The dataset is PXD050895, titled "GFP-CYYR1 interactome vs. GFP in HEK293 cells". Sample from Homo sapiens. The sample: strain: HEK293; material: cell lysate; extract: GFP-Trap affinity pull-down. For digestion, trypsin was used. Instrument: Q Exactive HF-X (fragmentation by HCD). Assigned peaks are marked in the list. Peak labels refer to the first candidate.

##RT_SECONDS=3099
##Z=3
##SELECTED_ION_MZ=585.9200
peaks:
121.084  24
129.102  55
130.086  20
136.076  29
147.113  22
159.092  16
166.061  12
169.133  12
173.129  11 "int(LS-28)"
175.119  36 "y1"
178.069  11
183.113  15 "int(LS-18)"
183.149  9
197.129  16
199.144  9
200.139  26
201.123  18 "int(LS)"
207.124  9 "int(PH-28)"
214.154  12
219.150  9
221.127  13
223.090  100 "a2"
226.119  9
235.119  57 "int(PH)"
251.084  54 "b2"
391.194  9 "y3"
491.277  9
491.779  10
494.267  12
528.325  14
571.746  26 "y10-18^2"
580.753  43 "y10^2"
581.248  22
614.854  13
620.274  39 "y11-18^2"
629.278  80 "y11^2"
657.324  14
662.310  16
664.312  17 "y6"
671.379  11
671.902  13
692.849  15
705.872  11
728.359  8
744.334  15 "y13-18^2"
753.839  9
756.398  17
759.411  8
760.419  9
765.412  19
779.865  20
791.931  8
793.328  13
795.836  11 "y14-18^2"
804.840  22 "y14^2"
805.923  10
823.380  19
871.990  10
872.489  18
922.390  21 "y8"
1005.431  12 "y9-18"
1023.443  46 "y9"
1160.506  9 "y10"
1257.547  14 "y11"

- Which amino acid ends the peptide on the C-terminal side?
  R (arginine).

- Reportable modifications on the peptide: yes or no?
  None to report.

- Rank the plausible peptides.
  FCFTPHTEEGCLSER, probability 99%

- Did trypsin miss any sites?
  No.